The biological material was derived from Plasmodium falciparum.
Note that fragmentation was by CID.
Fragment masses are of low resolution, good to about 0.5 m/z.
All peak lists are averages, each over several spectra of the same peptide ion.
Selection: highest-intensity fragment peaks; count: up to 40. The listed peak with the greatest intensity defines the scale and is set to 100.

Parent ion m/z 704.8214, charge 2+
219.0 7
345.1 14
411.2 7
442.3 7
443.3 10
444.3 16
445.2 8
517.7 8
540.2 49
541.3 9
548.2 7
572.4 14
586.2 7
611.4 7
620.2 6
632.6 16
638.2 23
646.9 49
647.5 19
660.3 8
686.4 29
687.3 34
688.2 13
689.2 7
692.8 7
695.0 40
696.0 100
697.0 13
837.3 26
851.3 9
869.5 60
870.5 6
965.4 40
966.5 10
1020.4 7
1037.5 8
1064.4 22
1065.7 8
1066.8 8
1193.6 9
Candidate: NTEVKEPAPAT(+79.97)TA
Certainty: low
Other candidates: NTEVKEPAPATT(+79.97)A, low
Labelled peaks, taking the likeliest candidate: 443.3 is y4, 540.2 is y5, 837.3 is y8, 965.4 is y9, 1064.4 is y10, 1193.6 is y11, 345.1 is b3, 444.3 is b4, 572.4 is b5, 869.5 is b8, 1037.5 is b10, 660.3 is b12^2+, 442.3 is y5-H3PO4, 548.2 is y11-H3PO4^2+, 851.3 is b8-H2O, 1020.4 is b10-NH3, 696.0 is prec-H2O^2+, 541.3 is y5 iso1, 870.5 is b8 iso1